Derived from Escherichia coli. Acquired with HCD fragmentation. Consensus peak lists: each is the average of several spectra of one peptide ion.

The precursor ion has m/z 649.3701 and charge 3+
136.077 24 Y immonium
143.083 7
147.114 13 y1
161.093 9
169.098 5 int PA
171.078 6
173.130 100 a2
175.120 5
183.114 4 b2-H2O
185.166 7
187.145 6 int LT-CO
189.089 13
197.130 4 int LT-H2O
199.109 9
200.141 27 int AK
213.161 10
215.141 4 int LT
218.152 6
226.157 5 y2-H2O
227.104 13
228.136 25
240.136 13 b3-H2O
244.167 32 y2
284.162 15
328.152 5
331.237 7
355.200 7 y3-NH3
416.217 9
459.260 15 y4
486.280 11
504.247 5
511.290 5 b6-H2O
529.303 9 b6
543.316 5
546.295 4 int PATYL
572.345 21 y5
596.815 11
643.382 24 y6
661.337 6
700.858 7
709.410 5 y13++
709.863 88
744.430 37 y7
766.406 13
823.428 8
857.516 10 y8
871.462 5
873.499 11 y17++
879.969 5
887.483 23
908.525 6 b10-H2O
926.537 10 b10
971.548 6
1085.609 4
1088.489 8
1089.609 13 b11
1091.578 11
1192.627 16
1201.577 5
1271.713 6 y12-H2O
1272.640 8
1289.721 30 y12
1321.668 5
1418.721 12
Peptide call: SIGSLAKPATYLTALSQPK, 0.99
Elemental formula: C88H148N22O27
Source protein: Penicillin-binding protein 1B (mrcB, P02919)
Species: Escherichia coli